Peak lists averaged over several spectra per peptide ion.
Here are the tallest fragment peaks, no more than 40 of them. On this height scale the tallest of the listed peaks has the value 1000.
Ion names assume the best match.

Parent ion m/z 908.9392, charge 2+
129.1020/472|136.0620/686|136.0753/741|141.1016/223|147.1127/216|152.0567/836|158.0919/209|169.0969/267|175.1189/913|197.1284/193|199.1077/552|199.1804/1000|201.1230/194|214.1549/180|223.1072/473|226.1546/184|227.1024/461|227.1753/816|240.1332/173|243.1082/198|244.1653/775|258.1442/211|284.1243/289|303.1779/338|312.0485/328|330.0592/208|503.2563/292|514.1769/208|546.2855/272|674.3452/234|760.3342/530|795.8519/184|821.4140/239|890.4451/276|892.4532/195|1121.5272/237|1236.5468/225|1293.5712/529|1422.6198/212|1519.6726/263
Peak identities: 129.1020 [y1-H2O], 147.1127 [y1], 199.1804 [a2], 226.1546 [y2-H2O], 227.1753 [b2], 244.1653 [y2], 284.1243 [int. PEG], 514.1769 [int. PEGN[Deamidated]D], 546.2855 [y5], 674.3452 [y6], 760.3342 [y14++], 795.8519 [y15++], 821.4140 [y7], 892.4532 [y8], 1121.5272 [y10], 1236.5468 [y11], 1293.5712 [y12], 1422.6198 [y13], 1519.6726 [y14]
Top candidate: IIAPEGN[Deamidated]DNAFQTSNPK [90%]; else IIAPEGNDN[Deamidated]AFQTSNPK [5%]
Same sequence; the site is what is uncertain.
Matched intensity: 47%; Stretches of unproven order: D8-N9, T13-N15

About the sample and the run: Derived from Escherichia coli. Fragmentation method: HCD.